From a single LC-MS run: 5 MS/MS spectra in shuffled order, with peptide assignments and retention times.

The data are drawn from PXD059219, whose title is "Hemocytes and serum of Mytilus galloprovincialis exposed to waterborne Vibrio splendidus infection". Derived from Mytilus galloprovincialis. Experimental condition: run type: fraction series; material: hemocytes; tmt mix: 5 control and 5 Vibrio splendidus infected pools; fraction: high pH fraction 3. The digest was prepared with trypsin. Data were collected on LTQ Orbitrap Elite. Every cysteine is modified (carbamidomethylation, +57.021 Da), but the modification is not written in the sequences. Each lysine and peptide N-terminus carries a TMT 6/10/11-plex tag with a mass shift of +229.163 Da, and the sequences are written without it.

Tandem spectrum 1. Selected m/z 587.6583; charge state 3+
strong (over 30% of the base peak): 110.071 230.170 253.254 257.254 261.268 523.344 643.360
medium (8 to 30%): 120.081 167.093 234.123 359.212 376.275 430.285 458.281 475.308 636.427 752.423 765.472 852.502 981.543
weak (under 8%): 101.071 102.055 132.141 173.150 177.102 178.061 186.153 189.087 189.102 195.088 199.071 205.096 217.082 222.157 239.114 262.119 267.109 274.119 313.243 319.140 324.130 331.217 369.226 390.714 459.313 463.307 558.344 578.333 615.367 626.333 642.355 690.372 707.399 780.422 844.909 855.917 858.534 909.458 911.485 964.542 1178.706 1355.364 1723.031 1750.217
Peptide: EVQGHESELFK
Match confidence: 99%
Matched peaks: 110.071 [imm(H)], 643.360 [b4], 523.344 [y2], 230.170 [cleaved tag], 376.275 [y1], 359.212 [b1], 852.502 [y5], 458.281 [b2], 120.081 [imm(F)], 636.427 [y3], 167.093 [internal GH-CO], 752.423 [a5], 765.472 [y4], 430.285 [a2], 981.543 [y6], 615.367 [a4], 331.217 [a1], 558.344 [a3], 780.422 [b5], 195.088 [internal GH], 626.333 [b4-NH3], 102.055 [imm(E)], 101.071 [imm(Q)], 324.130 [internal GHE], 239.114 [internal HE-CO], 217.082 [internal ES], 267.109 [internal HE], 199.071 [internal ES-H2O], 390.714 [b5^2+], 189.087 [internal ES-CO], 909.458 [b6]
RT: 83.0 min

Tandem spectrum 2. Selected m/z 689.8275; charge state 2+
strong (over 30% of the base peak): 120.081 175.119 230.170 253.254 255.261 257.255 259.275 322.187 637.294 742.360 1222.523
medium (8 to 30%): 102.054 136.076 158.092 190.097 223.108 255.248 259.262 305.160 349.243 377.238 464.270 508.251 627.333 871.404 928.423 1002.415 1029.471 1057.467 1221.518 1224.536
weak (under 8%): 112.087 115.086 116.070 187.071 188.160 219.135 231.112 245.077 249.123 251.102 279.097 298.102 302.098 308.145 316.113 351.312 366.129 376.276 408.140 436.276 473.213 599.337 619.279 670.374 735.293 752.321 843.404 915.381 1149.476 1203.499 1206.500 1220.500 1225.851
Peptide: FSYDEGEFR
Match confidence: 99%
Matched peaks: 230.170 [cleaved tag], 120.081 [imm(F)], 637.294 [y5], 322.187 [y2], 742.360 [b4], 175.119 [y1], 305.160 [y2-NH3], 508.251 [y4], 464.270 [b2], 928.423 [b6], 158.092 [y1-NH3], 377.238 [b1], 871.404 [b5], 349.243 [a1], 136.076 [imm(Y)], 1002.415 [y8], 102.054 [imm(E)], 1029.471 [a7], 1057.467 [b7], 627.333 [b3], 366.129 [internal SYD], 843.404 [a5], 302.098 [internal DEG], 752.321 [y6], 436.276 [a2], 599.337 [a3], 408.140 [internal YDE], 112.087 [imm(R-NH3)], 316.113 [internal EGE], 915.381 [y7], 735.293 [y6-NH3], 298.102 [internal EGE-H2O], 619.279 [y5-H2O]
RT: 107.8 min

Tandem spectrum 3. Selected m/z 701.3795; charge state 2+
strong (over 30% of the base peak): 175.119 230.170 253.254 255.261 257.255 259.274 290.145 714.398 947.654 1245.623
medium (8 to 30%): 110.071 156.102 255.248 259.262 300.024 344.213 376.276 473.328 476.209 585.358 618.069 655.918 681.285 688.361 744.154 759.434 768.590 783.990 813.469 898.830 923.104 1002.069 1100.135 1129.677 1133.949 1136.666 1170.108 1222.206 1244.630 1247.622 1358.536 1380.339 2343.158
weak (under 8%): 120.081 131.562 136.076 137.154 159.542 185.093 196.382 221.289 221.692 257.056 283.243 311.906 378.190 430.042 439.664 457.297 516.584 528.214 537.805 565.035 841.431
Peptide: NLQEVLGEDR
Match confidence: 99%
Matched peaks: 230.170 [cleaved tag], 175.119 [y1], 714.398 [b4], 290.145 [y2], 344.213 [b1], 585.358 [b3], 688.361 [y6], 476.209 [y4], 813.469 [b5], 457.297 [b2]
RT: 107.7 min

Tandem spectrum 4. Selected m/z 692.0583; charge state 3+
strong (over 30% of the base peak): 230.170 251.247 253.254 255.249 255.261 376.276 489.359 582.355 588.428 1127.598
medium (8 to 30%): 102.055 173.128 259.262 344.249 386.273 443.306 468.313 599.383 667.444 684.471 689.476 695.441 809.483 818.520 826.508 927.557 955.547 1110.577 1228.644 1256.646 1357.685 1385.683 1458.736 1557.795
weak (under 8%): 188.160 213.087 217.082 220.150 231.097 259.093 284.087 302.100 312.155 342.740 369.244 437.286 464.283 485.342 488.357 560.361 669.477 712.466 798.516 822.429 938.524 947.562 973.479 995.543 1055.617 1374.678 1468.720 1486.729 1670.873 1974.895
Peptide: RVNINEGDEETVIK
Match confidence: 99%
Matched peaks: 489.359 [y2], 376.276 [y1], 1127.598 [b8], 582.355 [b3-NH3], 230.170 [cleaved tag], 588.428 [y3], 689.476 [y4], 1385.683 [b10], 695.441 [b4-NH3], 1256.646 [b9], 102.055 [imm(E)], 684.471 [a4], 818.520 [y5], 1228.644 [a9], 468.313 [b2-NH3], 1110.577 [b8-NH3], 809.483 [b5-NH3], 927.557 [a6], 826.508 [b5], 1357.685 [a10], 1458.736 [a11], 386.273 [b1], 955.547 [b6], 599.383 [b3], 213.087 [internal ET-H2O], 1670.873 [y13-H2O], 995.543 [b7-NH3], 1468.720 [b11-H2O], 947.562 [y6], 231.097 [internal ET], 798.516 [a5], 284.087 [internal EGD-H2O], 938.524 [b6-NH3], 1486.729 [b11], 712.466 [b4], 485.342 [b2], 302.100 [internal EGD], 259.093 [internal EE]
RT: 87.6 min

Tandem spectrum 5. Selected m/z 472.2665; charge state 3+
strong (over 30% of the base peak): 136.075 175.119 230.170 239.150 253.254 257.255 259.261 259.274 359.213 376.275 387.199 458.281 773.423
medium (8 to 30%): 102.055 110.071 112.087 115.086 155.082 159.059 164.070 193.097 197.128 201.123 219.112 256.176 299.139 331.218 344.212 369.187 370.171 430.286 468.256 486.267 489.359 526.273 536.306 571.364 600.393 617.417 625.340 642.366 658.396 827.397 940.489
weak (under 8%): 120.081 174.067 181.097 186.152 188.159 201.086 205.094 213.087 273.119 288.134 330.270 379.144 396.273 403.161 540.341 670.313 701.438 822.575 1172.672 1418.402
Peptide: EVISDVRPDR
Match confidence: 99%
Matched peaks: 387.199 [y3], 230.170 [cleaved tag], 359.213 [b1], 175.119 [y1], 458.281 [b2], 773.423 [b5], 370.171 [y3-NH3], 827.397 [y7-NH3], 526.273 [y4-NH3], 642.366 [y5], 331.218 [a1], 571.364 [b3], 468.256 [internal DVRP], 430.286 [a2], 625.340 [y5-NH3], 112.087 [imm(R-NH3)], 369.187 [y3-H2O], 940.489 [y8-NH3], 102.055 [imm(E)], 658.396 [b4], 273.119 [y2-NH3]
RT: 64.1 min